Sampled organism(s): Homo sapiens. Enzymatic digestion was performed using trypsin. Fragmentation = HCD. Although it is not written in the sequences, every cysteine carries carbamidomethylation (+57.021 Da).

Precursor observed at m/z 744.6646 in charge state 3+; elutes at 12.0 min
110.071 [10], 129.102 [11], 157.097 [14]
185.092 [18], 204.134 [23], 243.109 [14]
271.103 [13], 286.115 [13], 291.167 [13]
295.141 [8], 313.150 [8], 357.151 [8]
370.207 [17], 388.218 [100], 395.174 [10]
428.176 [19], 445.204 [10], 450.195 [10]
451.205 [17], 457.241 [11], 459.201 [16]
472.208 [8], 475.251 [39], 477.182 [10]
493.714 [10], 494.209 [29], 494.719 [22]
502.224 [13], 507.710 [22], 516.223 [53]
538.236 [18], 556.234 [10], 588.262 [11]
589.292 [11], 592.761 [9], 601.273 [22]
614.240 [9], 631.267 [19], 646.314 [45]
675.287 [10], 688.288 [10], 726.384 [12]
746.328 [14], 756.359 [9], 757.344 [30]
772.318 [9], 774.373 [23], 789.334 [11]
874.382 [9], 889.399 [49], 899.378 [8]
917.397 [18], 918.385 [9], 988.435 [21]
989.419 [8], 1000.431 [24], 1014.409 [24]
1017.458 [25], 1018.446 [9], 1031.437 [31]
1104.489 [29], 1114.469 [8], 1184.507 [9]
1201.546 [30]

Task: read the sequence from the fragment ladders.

The precursor, m/z 744.6646 with charge state 3+, has neutral mass 2230.972 Da.

y series | from C-terminus | start H2O + H+ (19.018):
y2 204.134: +185.116 = a gap that fits G + K (order open)
y3 291.167: +87.033 = S
y4 388.218: +97.051 = P
y5 475.251: +87.033 = S
y6 589.292: +114.041 = N
y7 646.314: +57.022 = G
y8 774.373: +128.059 = Q
y9 889.399: +115.026 = D
y10 1017.458: +128.059 = Q
y11 1104.489: +87.031 = S
y12 1201.546: +97.057 = P
Going from the last y ion to the whole peptide (MH+): 1030.43 = a gap (residues unknown)

Take a proton (1.007) as the start and read the b series from the N-terminus:
b 286.115: +285.108 = a gap (residues unknown)
b 357.151: +71.036 = A
b 494.209: +137.058 = H
b 631.267: +137.058 = H
b 688.288: +57.021 = G
b 789.334: +101.046 = T
b 917.397: +128.063 = Q
b 1031.437: +114.040 = N

Together the steps give (285.108 Da)AHHGTQNPSQDQGNSPS(185.116 Da), with each open stretch written as its mass.

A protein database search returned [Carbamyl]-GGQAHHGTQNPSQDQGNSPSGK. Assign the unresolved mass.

285.108 = [Carbamyl]-GGQ (calculated 285.107)
185.116 = GK (calculated 185.116)
The peptide's calculated mass is 2230.970 Da.

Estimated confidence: 99%
Marked peaks: y4 = 388.22 | b10^2 = 516.22 | y9 = 889.40 | y7 = 646.31 | y5 = 475.25 | b10 = 1031.44 | y12 = 1201.55 | y8-NH3 = 757.34 | y11 = 1104.49 | b5 = 494.21 | y10 = 1017.46 | b10-NH3 = 1014.41 | y10-NH3 = 1000.43 | y2 = 204.13 | y8 = 774.37 | y12^2 = 601.27 | b10-NH3^2 = 507.71 | PSQD internal = 428.18 | b6 = 631.27 | b9 = 917.40 | PS internal = 185.09 | y4-H2O = 370.21 | b9^2 = 459.20 | QN internal = 243.11 | PS-CO internal = 157.10 | b3 = 286.12 | y3 = 291.17 | b8 = 789.33 | y1-H2O = 129.10 | y6 = 589.29 | y5-H2O = 457.24 | b7 = 688.29 | b9-H2O^2 = 450.20 | y9^2 = 445.20 | b5-NH3 = 477.18 | b11-NH3^2 = 556.23 | b8^2 = 395.17 | immonium H = 110.07 | y8-H2O = 756.36 | b6-NH3 = 614.24 | y12-NH3 = 1184.51 | y12-NH3^2 = 592.76 | b8-NH3 = 772.32 | b4 = 357.15 | b9-H2O = 899.38 | PSQ-H2O internal = 295.14 | PSQ internal = 313.15